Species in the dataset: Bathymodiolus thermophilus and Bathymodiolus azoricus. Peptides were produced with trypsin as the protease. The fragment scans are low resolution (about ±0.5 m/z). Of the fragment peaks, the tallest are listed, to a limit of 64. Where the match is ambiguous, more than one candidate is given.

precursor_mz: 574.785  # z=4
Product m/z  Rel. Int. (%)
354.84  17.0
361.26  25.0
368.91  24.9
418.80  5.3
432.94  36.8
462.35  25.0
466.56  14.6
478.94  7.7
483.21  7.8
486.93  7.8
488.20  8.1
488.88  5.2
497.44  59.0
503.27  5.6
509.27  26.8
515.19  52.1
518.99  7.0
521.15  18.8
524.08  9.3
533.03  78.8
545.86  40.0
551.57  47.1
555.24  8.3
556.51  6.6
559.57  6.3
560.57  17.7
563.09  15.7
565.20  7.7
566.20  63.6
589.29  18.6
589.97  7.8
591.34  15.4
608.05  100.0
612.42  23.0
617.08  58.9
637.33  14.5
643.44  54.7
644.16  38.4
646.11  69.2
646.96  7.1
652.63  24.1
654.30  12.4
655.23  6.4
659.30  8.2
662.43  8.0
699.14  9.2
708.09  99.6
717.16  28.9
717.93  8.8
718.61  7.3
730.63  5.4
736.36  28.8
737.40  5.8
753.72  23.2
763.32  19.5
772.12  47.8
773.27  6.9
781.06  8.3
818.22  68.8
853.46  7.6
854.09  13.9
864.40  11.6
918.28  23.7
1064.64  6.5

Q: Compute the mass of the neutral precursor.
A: M = (m/z − 1.00728) × 4 = 2295.111 Da.

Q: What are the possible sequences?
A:
1) ARFDFVQEAIEKAEAETGER: firm, 99%

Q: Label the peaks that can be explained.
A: 361.26 -> y3; 368.91 -> b6^2; 432.94 -> b7^2; 462.35 -> y4; 497.44 -> b8^2; 521.15 -> y14^3; 533.03 -> b9^2; 545.86 -> b14^3; 560.57 -> y10^2; 589.29 -> b10^2; 591.34 -> y5; 617.08 -> y11^2; 637.33 -> b5; 646.11 -> b17^3; 652.63 -> y12^2; 654.30 -> b11^2; 662.43 -> y6; 708.09 -> b19^3 or y13-18^2; 717.16 -> y13^2; 736.36 -> b6; 737.40 -> b6 isotope; 753.72 -> b13^2; 781.06 -> y14^2; 818.22 -> b14^2; 853.46 -> b15^2; 864.40 -> b7; 918.28 -> b16^2; 1064.64 -> b9

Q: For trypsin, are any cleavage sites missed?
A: The number of missed sites is 2: after R2 and K12.